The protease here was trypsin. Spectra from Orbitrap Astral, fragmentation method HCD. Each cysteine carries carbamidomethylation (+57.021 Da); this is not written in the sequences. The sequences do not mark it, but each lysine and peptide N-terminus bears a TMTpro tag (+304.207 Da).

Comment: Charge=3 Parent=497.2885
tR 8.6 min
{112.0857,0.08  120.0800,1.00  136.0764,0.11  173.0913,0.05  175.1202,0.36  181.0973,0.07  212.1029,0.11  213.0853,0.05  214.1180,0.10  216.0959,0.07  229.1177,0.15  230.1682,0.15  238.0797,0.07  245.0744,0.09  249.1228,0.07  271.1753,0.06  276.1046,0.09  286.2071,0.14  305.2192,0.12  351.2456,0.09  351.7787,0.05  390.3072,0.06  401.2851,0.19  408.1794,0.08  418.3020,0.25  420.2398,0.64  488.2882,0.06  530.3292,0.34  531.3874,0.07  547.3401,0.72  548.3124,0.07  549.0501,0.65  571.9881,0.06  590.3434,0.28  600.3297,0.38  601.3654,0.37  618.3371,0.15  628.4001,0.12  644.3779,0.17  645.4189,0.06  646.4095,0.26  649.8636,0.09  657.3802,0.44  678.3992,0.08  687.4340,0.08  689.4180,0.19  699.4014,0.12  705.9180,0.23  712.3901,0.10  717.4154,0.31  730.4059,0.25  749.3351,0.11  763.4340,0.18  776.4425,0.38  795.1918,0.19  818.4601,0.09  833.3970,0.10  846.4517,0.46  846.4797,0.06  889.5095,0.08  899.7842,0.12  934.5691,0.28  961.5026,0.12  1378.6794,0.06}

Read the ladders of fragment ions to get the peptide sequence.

The precursor ion (m/z 497.2885, charge 3+) has a neutral mass of 1488.844 Da.

y fragments, read from the C-terminus, starting with one water and one proton (19.018):
y1 175.1202: +156.1024 = R
y3 401.2851: +226.1649 = a mass that would fit L/I + L/I
y4 530.3292: +129.0441 = E
y5 601.3654: +71.0362 = A
y6 730.4059: +129.0405 = E
MH+ minus the last y ion: 759.45 = a gap, not read here

Start at 1.007 (a proton) and follow the b series from the N-terminus:
b1 418.3020: +417.2947 = L/I with the terminal +304.21
b2 547.3401: +129.0381 = E
b3 646.4095: +99.0694 = V
b5 889.5095: +243.1000 = a gap that could be D + Q, or E + N, or G + W

Joining the ladders at b 646.4095 and y 730.4059: 114.04 = N

These singly charged ions give only part of the sequence: LEVNEAE(226.1649 Da)R. Any L could be I.

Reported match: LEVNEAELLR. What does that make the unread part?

226.1649 = LL (calculated 226.168)
Peptide mass: 1488.847 Da (calculated).

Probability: 99%
Peak annotations: {"b2": 547.34, "y5": 601.37, "y1": 175.12, "y4": 530.33, "b3": 646.41, "b1": 418.30, "y6": 730.41, "y3": 401.29, "b3-H2O": 628.40, "y6-H2O": 712.39, "imm. R-NH3": 112.09, "b5": 889.51, "y2-NH3": 271.18, "a1": 390.31}